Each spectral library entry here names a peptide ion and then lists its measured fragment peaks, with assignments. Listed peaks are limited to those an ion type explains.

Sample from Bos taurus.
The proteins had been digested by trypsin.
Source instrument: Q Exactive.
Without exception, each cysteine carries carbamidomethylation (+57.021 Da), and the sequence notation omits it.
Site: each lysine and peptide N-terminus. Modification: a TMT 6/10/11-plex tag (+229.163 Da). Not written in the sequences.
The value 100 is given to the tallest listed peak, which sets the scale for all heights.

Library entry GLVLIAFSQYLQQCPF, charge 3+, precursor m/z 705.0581
101.07 <21.2> imm. Q
120.08 <87.5> imm. F
133.04 <18.1> imm. C(cam)
136.08 <42.4> imm. Y
185.13 <4.1> int(IA)
191.12 <4.5> int(AF-28)
216.10 <14.2> int(SQ)
219.11 <4.3> int(AF)
230.17 <22.3> tag ion
242.15 <11.0> int(LQ)
249.16 <6.3> int(YL-28)
257.12 <13.4> int(QQ)
263.14 <100.0> y2
277.16 <4.3> int(YL)
289.10 <10.3> int(QC)
370.21 <4.9> int(LQQ)
379.16 <5.8> int(SQY)
400.28 <16.4> b2
417.16 <8.3> int(QQC)
423.17 <13.3> y3
471.35 <5.3> a3
499.35 <32.1> b3
584.44 <5.9> a4
612.43 <85.3> b4
725.51 <43.6> b5
796.55 <62.2> b6
943.61 <9.5> b7
1321.76 <6.5> b10
Reliability: 90%